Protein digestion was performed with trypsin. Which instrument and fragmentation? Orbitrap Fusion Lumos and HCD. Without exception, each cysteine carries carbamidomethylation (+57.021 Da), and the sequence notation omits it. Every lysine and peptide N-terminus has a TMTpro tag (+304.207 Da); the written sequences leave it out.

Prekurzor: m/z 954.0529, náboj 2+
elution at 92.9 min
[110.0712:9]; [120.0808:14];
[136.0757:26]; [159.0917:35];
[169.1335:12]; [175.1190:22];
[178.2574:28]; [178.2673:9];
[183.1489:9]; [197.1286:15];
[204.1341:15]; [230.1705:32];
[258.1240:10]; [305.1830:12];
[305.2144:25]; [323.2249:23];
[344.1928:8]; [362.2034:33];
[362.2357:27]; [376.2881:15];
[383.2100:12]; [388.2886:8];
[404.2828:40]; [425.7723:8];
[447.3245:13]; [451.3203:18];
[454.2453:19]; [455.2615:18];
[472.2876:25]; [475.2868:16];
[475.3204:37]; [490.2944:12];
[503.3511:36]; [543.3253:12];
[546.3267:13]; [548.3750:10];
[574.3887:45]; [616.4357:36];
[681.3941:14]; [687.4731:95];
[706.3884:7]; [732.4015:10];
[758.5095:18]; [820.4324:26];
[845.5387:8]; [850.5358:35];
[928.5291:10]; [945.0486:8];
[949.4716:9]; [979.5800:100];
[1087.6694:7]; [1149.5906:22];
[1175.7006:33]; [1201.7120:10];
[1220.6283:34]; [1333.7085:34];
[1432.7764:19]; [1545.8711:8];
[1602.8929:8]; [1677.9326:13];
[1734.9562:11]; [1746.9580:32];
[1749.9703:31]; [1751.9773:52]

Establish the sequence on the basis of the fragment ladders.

Since the precursor at m/z 954.0529 has charge 2+, its neutral mass is 1906.091 Da.

Stepping through the y ions from the C-terminus, beginning from water plus a proton (19.018):
y1 175.1190: +156.1012 = R
y 472.2876: +297.1686 = unidentified residues
y 543.3253: +71.0377 = A
y 706.3884: +163.0631 = Y
y 820.4324: +114.0440 = N
y 949.4716: +129.0392 = E
y 1149.5906: +200.1190 = maybe L/I + S, or T + V; order not shown
y 1220.6283: +71.0377 = A
y 1333.7085: +113.0802 = L/I
y 1432.7764: +99.0679 = V
y 1545.8711: +113.0947 = L/I
Intact peptide (MH+) less the final y ion: 361.23 = G with the terminal +304.21

b series, reading in from the N-terminus, initial value a proton (1.007):
b1 362.2357: +361.2284 = G with the terminal +304.21
b2 475.3204: +113.0847 = L/I
b3 574.3887: +99.0683 = V
b4 687.4731: +113.0844 = L/I
b5 758.5095: +71.0364 = A
b6 845.5387: +87.0292 = S
b8 1087.6694: +242.1307 = maybe E + L/I; order not shown
b9 1201.7120: +114.0426 = N

Across the two ladders, b 845.5387 to the complement of y 949.4716: 113.10 = L/I

These steps get as far as GLVLASLENYA[297.1686 Da]R, leaving the gaps open. I and L are not distinguished.

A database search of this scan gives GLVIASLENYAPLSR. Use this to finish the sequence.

The gap of 297.1686 is PLS, calculated 297.169.
Whole peptide: calculated 1906.085 Da, measured 1906.091.

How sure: 99%
Ion assignments: 136.0757 Y immonium, 175.1190 y1, 305.2144 whole tag, 362.2357 b1, 447.3245 a2, 455.2615 y4-NH3, 472.2876 y4, 475.3204 b2, 543.3253 y5, 574.3887 b3, 687.4731 b4, 706.3884 y6, 758.5095 b5, 820.4324 y7, 845.5387 b6, 945.0486 p-H2O++, 949.4716 y8, 1087.6694 b8, 1149.5906 y10, 1201.7120 b9, 1220.6283 y11, 1333.7085 y12, 1432.7764 y13, 1545.8711 y14